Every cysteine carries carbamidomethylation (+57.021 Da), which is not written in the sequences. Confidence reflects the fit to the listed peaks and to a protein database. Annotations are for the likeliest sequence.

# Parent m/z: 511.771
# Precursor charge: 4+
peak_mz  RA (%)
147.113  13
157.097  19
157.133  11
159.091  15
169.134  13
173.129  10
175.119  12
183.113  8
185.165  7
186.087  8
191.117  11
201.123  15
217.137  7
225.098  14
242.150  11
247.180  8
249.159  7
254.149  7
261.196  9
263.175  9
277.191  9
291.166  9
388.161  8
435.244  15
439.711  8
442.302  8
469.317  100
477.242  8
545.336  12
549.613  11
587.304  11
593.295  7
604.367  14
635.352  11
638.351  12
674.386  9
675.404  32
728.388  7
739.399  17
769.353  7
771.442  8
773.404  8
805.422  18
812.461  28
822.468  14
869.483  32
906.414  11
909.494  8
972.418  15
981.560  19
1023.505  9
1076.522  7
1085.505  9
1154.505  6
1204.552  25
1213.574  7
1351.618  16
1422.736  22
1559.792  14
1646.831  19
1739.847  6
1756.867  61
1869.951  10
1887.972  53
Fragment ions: y1 at 147.113 | y3 at 291.166 | y6 at 604.367 | y7 at 675.404 | y8 at 812.461 | y9 at 869.483 | y9²⁺ at 435.244 | y13 at 1422.736 | y14 at 1559.792 | y15 at 1646.831 | y15³⁺ at 549.613 | y17 at 1887.972 | b2 at 157.097 | y16-H2O at 1756.867 | y17-H2O at 1869.951 | int SHY at 388.161
ID: GVLQSHYNYIGHALSLGSK
Assignment confidence: 0.99
Molecular formula: C92H142N26O27; Calculated mass: 2043.0538 Da; Explained intensity: 38%; Backbone bonds with an ion: 10 of 18; Neutral mass: 2043.055 Da; Residues whose order the peaks leave open: G1-V2, L3-Q4, Y7-I10, L14-L16, G17-S18

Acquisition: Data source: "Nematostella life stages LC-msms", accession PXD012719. The sample material stems from Nematostella vectensis. Proteolysis: trypsin. These spectra were measured on Q Exactive. Charge deconvolution was applied to those fragments whose charge was readable.